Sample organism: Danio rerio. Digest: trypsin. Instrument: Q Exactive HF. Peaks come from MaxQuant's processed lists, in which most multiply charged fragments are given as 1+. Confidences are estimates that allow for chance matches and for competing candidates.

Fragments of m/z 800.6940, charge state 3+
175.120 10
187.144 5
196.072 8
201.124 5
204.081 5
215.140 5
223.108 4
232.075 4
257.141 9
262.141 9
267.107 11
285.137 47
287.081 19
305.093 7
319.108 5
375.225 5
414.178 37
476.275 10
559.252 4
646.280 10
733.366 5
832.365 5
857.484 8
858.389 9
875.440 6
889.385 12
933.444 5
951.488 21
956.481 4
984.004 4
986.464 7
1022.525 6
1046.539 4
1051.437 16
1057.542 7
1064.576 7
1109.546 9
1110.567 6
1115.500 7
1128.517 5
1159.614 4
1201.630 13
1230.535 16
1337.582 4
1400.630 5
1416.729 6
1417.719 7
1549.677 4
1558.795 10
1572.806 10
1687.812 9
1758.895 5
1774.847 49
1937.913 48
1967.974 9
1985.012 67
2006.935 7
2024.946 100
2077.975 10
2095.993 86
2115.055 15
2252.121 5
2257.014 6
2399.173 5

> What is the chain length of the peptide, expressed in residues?
Residues: 21.

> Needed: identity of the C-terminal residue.
Residue: lysine (K).

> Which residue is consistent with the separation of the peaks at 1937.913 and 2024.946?
The spacing of 87.033 matches serine (S), whose residue mass is 87.032.

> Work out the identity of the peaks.
262.141 = y2; 375.225 = y3; 476.275 = y4; 1110.567 = y9; 1558.795 = y13; 1687.812 = y14; 1774.847 = y15; 1937.913 = y16; 2024.946 = y17; 2095.993 = y18; 1128.517 = y19++; 305.093 = b3; 2006.935 = y17-H2O; 2077.975 = y18-H2O; 287.081 = b3-H2O; 187.144 = int(TL-CO); 201.124 = int(VT); 204.081 = int(C(cam)A-CO); 215.140 = int(TL); 232.075 = int(C(cam)A); 319.108 = int(SC(cam)A)

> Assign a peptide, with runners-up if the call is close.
{"GSC(cam)ASYSEFSVDRESYVTLDK": "confident, 99%"}